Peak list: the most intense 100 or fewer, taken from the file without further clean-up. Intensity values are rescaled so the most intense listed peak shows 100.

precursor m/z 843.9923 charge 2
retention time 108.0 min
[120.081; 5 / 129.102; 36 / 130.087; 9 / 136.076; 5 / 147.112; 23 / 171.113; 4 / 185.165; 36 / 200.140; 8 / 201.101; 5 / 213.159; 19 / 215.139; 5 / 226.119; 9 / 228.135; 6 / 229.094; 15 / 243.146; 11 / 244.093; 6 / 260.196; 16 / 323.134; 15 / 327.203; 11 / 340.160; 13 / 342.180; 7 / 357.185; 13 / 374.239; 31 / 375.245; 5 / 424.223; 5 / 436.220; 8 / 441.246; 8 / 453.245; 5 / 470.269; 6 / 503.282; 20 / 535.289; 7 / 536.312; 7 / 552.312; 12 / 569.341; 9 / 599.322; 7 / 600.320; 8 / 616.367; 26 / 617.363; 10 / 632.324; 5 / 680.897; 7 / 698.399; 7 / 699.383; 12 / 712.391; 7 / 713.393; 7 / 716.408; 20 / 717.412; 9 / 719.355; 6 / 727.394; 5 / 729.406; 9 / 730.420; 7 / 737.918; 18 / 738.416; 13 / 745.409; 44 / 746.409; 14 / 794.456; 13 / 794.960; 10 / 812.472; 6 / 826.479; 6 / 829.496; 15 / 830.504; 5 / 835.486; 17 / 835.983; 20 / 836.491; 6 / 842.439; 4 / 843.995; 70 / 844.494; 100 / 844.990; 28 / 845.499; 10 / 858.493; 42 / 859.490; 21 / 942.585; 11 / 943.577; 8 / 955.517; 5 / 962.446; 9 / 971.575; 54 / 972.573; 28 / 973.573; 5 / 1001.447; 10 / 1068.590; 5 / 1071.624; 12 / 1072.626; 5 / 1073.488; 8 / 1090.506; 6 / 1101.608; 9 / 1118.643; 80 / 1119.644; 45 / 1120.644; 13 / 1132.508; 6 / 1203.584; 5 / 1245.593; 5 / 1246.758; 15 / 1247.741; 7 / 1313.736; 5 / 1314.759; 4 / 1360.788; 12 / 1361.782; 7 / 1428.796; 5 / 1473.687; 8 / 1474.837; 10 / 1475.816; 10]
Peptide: VLNNKFLIELENLK (prob. 0.99)
Chemical formula: C78H131N19O22; Monoisotopic mass: 1685.9716 Da; Mass error: -0.9 ppm; Share of listed intensity explained: 82%; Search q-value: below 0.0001; From protein: Global transcriptional regulator CodY (codY, A0ABM5LW92); Position in protein: 244-257; Protein's organism: Bacillus atrophaeus; Observed mass: 1685.970 Da; Order not fixed by the main ion series: none
Peaks accounted for: 844.49 -> prec 2+ iso1 | 1118.64 -> y9 | 844.00 -> prec 2+ | 971.58 -> y8 | 1119.64 -> y9 iso1 | 745.41 -> y6 | 858.49 -> y7 | 129.10 -> y1-H2O | 185.17 -> a2 | 374.24 -> y3 | 972.57 -> y8 iso1 | 844.99 -> prec 2+ iso2 | 616.37 -> y5 | 147.11 -> y1 | 859.49 -> y7 iso1 | 835.98 -> prec-NH3 2+ iso1 | 716.41 -> b6 | 503.28 -> y4 | 213.16 -> b2 | 737.92 -> y12 2+ | 835.49 -> prec-NH3 2+ | 260.20 -> y2 | 829.50 -> b7 | 1246.76 -> y10 | 229.09 -> int NN | 746.41 -> y6 iso1 | 1120.64 -> y9 iso2 | 794.46 -> y13 2+ | 357.19 -> int NNK | 738.42 -> y12 2+ iso1 | 1071.62 -> b9 | 699.38 -> b6-NH3 | 1360.79 -> y11 | 552.31 -> b5-NH3 | 942.59 -> b8 | 243.15 -> int NK | 327.20 -> b3 | 1474.84 -> y12 | 845.50 -> prec 2+ iso3 | 794.96 -> y13 2+ iso1 | 717.41 -> b6 iso1 | 1101.61 -> y9-NH3 | 569.34 -> b5 | 729.41 -> y12-NH3 2+ | 130.09 -> y1-NH3 | 441.25 -> b4 | 200.14 -> int LN-CO | 680.90 -> y11 2+ | 1361.78 -> y11 iso1 | 698.40 -> b6-H2O | 536.31 -> b9 2+ | 228.14 -> int LN | 836.49 -> prec-NH3 2+ iso2 | 244.09 -> int EN | 812.47 -> b7-NH3 | 470.27 -> int LNNK | 727.39 -> y6-H2O | 120.08 -> F immonium | 1072.63 -> b9 iso1 | 1313.74 -> b11 | 375.25 -> y3 iso1 | 973.57 -> y8 iso2 | 830.50 -> b7 iso1 | 424.22 -> b4-NH3

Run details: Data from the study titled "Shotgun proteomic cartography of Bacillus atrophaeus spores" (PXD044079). The sample derives from Bacillus atrophaeus ATCC 9372. Experimental condition: strain: ATCC 9372; material: spores; extract: SDS-PAGE single band, trypsin digest. The protease here was trypsin. MS instrument: Q Exactive HF.